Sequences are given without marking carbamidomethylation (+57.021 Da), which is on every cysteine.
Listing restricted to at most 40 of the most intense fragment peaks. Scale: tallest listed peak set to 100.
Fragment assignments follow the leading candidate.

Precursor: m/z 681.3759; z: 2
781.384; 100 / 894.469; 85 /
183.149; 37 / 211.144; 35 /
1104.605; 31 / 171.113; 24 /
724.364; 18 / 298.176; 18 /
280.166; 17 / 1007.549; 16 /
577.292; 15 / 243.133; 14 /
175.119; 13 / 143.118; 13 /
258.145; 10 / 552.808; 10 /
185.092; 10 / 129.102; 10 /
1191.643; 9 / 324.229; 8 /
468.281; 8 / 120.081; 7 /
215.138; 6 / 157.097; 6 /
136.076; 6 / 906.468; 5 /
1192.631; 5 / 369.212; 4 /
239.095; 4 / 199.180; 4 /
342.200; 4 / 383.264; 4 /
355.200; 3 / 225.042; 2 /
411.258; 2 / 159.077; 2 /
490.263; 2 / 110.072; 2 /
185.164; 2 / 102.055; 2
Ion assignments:
immonium E	102.06
immonium F	120.08
a2	143.12
SP-CO internal	157.10
AS internal	159.08
b2	171.11
y1	175.12
PI-CO internal	183.15
SP internal	185.09
PI internal	211.14
b3	258.15
SPI-H2O internal	280.17
SPI internal	298.18
PII internal	324.23
b4	355.20
ASPI internal	369.21
SPII internal	411.26
b5	468.28
y4	490.26
y10 2+	552.81
y5	577.29
y6	724.36
y7	781.38
y8	894.47
y9	1007.55
y10	1104.61
y11	1191.64
Top candidate: VASPIIGFSSVER
Conf.: 99%
Modifications: none | Monoisotopic mass: 1360.7351 Da | Error: +1.6 ppm | Matched intensity: 88% | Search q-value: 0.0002

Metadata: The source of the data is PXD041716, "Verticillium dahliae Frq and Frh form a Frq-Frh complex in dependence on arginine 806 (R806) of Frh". The sample derives from Verticillium dahliae JR2. Sample conditions: strain: JR2; material: mycelium; medium: simulated xylem medium; time: 2 days; extract: GFP pull-down eluate. Enzyme used for proteolysis: trypsin. Mass spectrometer used: Q Exactive HF. The peak lists were processed by MaxQuant, which moves fragments of known charge to their 1+ m/z.